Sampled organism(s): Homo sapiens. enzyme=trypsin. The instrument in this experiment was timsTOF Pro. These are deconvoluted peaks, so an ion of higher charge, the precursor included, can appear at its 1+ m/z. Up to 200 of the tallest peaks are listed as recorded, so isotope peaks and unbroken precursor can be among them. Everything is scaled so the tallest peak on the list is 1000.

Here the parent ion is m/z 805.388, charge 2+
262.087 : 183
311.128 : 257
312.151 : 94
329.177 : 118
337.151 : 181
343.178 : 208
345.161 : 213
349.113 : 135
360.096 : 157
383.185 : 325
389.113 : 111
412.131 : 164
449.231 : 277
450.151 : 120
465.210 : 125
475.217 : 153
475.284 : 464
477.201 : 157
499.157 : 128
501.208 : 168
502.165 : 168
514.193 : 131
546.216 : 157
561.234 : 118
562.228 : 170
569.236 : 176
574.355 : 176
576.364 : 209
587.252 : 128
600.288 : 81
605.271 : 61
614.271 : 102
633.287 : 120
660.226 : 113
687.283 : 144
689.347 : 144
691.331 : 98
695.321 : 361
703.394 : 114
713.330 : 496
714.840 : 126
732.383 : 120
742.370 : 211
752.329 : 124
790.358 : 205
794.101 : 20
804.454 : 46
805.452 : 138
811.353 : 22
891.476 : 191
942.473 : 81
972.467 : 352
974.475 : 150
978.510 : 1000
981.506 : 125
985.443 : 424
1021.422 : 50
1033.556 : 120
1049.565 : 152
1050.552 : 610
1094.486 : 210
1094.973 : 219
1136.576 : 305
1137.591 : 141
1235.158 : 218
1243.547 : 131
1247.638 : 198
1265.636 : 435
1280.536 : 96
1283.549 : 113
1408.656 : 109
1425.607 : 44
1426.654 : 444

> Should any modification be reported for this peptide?
Yes. Modification entry: carbamidomethylation on C3.

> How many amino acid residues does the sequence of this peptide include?
The peptide has 16 residues.

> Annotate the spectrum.
978.510 y10, 713.330 y14(2+), 475.284 y5, 1265.636 y13, 1136.576 y12, 345.161 b3, 891.476 y9, 574.355 y6, 561.234 b5, 703.394 y7

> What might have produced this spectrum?
LAC(cam)ESASSTEVSGALK
Estimated confidence: almost certain, 99%

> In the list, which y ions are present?
y5, y6, y7, y9, y10, y12, y13 and y14.

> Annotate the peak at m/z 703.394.
The ion y7 gives the peak at m/z 703.394; it corresponds to the last 7 residues (EVSGALK), charge 1+.